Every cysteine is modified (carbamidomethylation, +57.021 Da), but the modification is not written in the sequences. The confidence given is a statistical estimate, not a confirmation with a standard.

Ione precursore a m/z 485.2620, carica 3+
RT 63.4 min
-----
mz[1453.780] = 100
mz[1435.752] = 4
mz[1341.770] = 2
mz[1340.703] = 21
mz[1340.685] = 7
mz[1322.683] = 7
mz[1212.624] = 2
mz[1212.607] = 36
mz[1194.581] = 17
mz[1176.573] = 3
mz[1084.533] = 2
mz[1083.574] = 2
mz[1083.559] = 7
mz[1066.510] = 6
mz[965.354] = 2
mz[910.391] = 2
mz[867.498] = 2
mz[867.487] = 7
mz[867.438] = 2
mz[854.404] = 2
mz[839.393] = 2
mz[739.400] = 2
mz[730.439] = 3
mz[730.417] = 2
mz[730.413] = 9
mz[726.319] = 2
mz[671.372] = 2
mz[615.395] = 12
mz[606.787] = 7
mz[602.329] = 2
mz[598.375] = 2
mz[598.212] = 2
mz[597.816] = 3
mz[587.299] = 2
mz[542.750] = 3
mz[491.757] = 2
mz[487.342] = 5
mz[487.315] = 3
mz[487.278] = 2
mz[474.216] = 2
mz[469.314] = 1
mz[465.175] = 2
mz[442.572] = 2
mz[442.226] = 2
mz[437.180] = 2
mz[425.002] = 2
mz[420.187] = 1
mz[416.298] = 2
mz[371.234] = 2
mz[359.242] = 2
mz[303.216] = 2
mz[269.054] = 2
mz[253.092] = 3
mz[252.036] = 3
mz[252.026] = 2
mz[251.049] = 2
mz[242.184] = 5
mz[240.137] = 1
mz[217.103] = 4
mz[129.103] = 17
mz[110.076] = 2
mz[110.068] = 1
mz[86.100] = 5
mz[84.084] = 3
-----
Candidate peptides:
1. IKETDHDQAIRK (prob. 99%)
Elemental formula: C61H104N20O21
Intensity explained: 65%
Backbone bonds with an ion: 10 of 11
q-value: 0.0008
Stretches of unproven order: R11-K12
Fragment ions: 1453.780 precursor, 1212.607 y_10, 1194.581 y_10-18, 129.103 y_1-18, 615.395 y_5, 867.487 y_7, 1340.685 y_11, 1083.559 y_9, 1322.683 y_11-18, 1066.510 y_9-17, 242.184 b_2, 487.342 y_4, 587.299 b_5, 598.375 y_5-17, 371.234 b_3, 303.216 y_2, 730.417 y_6, 416.298 y_3, 491.757 y_8^2, 839.393 b_7

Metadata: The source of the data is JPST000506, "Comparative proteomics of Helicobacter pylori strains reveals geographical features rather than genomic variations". Experimental condition: organism: Helicobacter pylori. Digested with trypsin.